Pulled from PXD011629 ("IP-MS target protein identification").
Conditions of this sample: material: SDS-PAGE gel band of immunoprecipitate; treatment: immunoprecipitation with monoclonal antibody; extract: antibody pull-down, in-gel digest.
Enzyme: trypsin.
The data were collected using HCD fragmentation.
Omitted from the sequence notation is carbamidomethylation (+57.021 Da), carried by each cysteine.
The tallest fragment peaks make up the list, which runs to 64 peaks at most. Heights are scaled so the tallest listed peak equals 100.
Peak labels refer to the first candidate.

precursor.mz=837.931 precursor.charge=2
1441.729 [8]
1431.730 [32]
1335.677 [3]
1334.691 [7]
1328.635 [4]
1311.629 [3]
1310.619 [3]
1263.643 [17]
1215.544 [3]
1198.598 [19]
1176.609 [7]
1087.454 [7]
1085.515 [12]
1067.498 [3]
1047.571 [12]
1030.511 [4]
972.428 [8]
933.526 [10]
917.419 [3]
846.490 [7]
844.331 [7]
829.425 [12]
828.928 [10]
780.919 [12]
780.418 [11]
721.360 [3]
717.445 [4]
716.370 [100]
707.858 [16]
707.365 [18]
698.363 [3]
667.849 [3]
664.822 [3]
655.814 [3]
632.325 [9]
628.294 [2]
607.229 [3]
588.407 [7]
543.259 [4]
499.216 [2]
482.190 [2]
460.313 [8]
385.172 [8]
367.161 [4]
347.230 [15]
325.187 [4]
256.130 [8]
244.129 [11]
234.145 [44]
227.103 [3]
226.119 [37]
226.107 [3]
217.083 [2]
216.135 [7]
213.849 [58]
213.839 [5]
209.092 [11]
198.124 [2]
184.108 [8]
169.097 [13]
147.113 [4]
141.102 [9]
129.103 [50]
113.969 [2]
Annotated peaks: y1-H2O = 129.10 | internal PA-CO = 141.10 | y1 = 147.11 | internal PA = 169.10 | a2 = 216.14 | internal SE = 217.08 | b2-H2O = 226.12 | b2-NH3 = 227.10 | y2 = 234.15 | b2 = 244.13 | internal PAS = 256.13 | y3 = 347.23 | internal PASE = 385.17 | y4 = 460.31 | internal PASEN = 499.22 | y5 = 588.41 | b6 = 628.29 | y11++ = 632.33 | b12-H2O++ = 655.81 | b12++ = 664.82 | y12++ = 667.85 | y13-H2O++ = 707.37 | y13-NH3++ = 707.86 | y13++ = 716.37 | y6 = 717.45 | b13++ = 721.36 | y14++ = 780.42 | y14++ isotope = 780.92 | precursor-H2O++ = 828.93 | precursor-NH3++ = 829.43 | y7 = 846.49 | y8 = 933.53 | y9 = 1047.57 | b10 = 1087.45 | y10 = 1176.61 | b11 = 1215.54 | y11 = 1263.64 | b12-H2O = 1310.62 | b12-H2O isotope = 1311.63 | b12 = 1328.64 | y12 = 1334.69 | y13 = 1431.73 | b13 = 1441.73
Leading candidate: DKPASENSEEKLISK (prob. 0.99)
Molecular formula: C70H119N19O28
Monoisotopic mass: 1673.8472 Da
Explained intensity: 77%
Bond coverage: 14 of 14
Protein: AT-rich interactive domain-containing protein 1A (ARID1A, O14497)
Residues: 1794-1808
Protein's organism: Homo sapiens
Order not fixed by the main ion series: none